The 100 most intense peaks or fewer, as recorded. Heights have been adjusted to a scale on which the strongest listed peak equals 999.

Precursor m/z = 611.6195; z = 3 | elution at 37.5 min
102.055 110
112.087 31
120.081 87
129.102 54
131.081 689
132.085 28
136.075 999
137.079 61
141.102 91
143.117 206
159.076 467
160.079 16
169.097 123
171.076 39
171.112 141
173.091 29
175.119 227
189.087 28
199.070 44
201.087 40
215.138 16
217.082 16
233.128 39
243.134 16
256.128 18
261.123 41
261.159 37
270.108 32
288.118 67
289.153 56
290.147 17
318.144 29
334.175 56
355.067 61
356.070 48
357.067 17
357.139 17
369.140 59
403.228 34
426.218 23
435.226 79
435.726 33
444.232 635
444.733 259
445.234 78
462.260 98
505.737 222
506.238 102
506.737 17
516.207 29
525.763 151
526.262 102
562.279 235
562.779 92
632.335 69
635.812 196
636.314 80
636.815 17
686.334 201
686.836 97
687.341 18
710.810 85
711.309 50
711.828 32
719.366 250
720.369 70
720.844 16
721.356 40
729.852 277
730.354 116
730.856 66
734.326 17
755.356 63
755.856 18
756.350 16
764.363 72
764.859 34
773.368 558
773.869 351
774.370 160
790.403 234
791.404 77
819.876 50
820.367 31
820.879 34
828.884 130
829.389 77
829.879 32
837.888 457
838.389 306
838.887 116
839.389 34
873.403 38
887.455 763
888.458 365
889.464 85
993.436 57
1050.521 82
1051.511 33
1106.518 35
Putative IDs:
1. SAESSTFLGTTSSDMRR (confidence 99%)
Modifications: none | Calculated monoisotopic mass: 1831.8370 Da | Intensity explained: 54% | Backbone bonds with an ion: 10 of 16 | Protein: Equatorin (EQTN, Q9NQ60) | Protein positions: 246-262 | Order taken from the database: G9-D14, M15-R16
Peak annotations: 131.081 is a2; 773.368 is y14++; 159.076 is b2; 837.888 is y15++; 773.869 is y14++ M+1; 838.389 is y15++ M+1; 729.852 is y13++; 562.279 is y10++; 175.119 is y1; 505.737 is y9++; 143.117 is internal-LG-CO; 686.334 is y12++; 635.812 is y11++; 774.370 is y14++ M+2; 171.112 is internal-LG; 828.884 is y15-H2O++; 838.887 is y15++ M+2; 730.354 is y13++ M+1; 102.055 is immonium E; 506.238 is y9++ M+1; 462.260 is y3; 686.836 is y12++ M+1; 562.779 is y10++ M+1; 120.081 is immonium F; 636.314 is y11++ M+1; 829.389 is y15-H2O++ M+1; 764.363 is y14-H2O++; 288.118 is b3; 730.856 is y13++ M+2; 993.436 is y9-NH3; 199.070 is internal-ES-H2O; 201.087 is internal-AE; 171.076 is internal-ST-H2O; 873.403 is y16++; 261.159 is internal-FL; 1106.518 is y10-NH3; 764.859 is y14-H2O++ M+1; 839.389 is y15++ M+3; 270.108 is b3-H2O; 112.087 is immonium R-NH3; 173.091 is internal-AE-CO; 189.087 is internal-ST; 132.085 is a2 M+1; 687.341 is y12++ M+2; 506.737 is y9++ M+2; 357.139 is b4-H2O; 636.815 is y11++ M+2; 734.326 is y6-NH3; 217.082 is internal-ES; 720.844 is y13-H2O++; 160.079 is b2 M+1

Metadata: The sample originates from Homo sapiens. Experimental condition: material: ejaculated spermatozoa. Peptides were generated by digestion with trypsin. Fragmentation | HCD.